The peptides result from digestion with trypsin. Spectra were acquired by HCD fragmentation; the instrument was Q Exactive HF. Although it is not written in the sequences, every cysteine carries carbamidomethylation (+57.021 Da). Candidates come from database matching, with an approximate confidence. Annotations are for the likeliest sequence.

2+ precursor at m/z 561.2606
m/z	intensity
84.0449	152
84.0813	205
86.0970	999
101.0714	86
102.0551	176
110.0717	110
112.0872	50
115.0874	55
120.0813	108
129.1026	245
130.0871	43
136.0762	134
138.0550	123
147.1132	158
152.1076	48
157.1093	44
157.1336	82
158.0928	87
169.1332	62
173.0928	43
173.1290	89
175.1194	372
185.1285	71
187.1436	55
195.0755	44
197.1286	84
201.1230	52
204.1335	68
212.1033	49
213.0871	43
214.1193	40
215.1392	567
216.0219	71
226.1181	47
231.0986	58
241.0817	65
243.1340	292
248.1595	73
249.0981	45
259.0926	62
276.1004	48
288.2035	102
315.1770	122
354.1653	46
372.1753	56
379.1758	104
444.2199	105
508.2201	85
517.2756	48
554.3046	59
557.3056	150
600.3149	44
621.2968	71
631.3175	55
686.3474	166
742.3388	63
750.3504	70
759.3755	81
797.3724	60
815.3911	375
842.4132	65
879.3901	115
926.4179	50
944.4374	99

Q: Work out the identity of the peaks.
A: {"86.0970": "imm(L/I)", "215.1392": "a2", "815.3911": "y7-CH4SO", "175.1194": "y1", "243.1340": "b2", "102.0551": "imm(E)", "686.3474": "y6-CH4SO", "84.0449": "imm(E-H2O)", "557.3056": "y5-CH4SO", "315.1770": "y3-CH4SO", "879.3901": "y7", "444.2199": "y4-CH4SO", "379.1758": "y3", "944.4374": "y8-CH4SO", "158.0928": "y1-NH3", "508.2201": "y4", "621.2968": "y5", "750.3504": "y6", "372.1753": "b3", "112.0872": "imm(R-NH3)", "354.1653": "b3-H2O", "157.1093": "y1-H2O"}

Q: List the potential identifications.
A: {"LEEELEGM[Oxidation]R": "very high"}

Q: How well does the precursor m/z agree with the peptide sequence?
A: We calculate m/z 561.2608, so the error is -0.3 ppm.

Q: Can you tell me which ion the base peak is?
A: Assignment for m/z 86.0970: imm(L/I), i.e. the immonium ion of leucine or isoleucine.

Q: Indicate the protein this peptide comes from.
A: Desmoplakin (DSP, P15924), residues 1594 to 1602.